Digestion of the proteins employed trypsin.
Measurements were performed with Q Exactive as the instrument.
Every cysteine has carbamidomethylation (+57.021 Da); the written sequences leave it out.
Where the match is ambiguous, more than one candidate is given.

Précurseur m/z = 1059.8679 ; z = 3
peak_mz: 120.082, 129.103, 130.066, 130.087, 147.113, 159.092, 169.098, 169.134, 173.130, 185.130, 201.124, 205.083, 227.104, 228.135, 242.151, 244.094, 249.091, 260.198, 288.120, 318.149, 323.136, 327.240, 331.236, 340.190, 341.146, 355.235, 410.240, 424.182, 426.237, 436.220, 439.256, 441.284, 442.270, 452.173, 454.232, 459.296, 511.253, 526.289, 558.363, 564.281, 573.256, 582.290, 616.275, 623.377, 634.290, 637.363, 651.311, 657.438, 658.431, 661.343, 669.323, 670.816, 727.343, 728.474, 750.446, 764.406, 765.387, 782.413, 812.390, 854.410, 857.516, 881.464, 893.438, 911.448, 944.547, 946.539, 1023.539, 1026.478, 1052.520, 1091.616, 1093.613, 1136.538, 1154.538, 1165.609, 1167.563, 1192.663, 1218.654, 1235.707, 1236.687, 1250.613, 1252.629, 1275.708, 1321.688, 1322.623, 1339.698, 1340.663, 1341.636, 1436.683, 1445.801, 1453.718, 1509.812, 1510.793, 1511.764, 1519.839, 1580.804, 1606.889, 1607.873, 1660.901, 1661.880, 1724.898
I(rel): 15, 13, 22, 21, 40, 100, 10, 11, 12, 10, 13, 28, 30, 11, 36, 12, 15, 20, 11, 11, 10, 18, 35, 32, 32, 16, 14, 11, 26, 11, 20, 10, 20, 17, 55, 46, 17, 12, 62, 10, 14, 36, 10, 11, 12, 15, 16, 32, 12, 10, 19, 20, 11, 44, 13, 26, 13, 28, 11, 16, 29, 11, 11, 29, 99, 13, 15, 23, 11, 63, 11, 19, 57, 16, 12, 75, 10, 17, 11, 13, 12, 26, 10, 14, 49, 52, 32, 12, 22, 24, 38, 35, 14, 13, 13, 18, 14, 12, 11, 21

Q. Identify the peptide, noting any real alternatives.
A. N[Deamidated]GPALQSIEDQWLGSAGLM[Oxidation]TFSEAVVQAIK - confident

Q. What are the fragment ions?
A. {"120.082": "imm(F)", "129.103": "y1-H2O", "130.087": "y1-NH3", "147.113": "y1", "159.092": "imm(W)", "169.098": "internal PA", "173.130": "internal SI-CO", "185.130": "internal AL", "201.124": "internal SI", "228.135": "internal VQ", "242.151": "internal LQ", "244.094": "internal DQ", "249.091": "internal M[Oxidation]T", "260.198": "y2", "288.120": "internal SEA", "318.149": "internal GLM[Oxidation]", "323.136": "b4-H2O", "331.236": "y3", "341.146": "b4", "410.240": "internal PALQ", "426.237": "a5", "436.220": "b5-H2O", "441.284": "y4-H2O", "442.270": "y4-NH3", "454.232": "b5", "459.296": "y4", "558.363": "y5", "564.281": "b6-H2O", "582.290": "b6", "651.311": "b7-H2O", "657.438": "y6", "661.343": "y12-H2O++", "669.323": "b7", "728.474": "y7", "764.406": "b8-H2O", "765.387": "b8-NH3", "782.413": "b8", "857.516": "y8", "893.438": "b9-H2O", "911.448": "b9", "944.547": "y9", "1026.478": "b10", "1091.616": "y10", "1136.538": "b11-H2O", "1154.538": "b11", "1192.663": "y11", "1275.708": "y12-CH4SO", "1321.688": "y12-H2O", "1339.698": "y12", "1436.683": "b13-NH3", "1445.801": "y14-CH4SO", "1453.718": "b13", "1509.812": "y14", "1660.901": "y17-CH4SO", "1724.898": "y17"}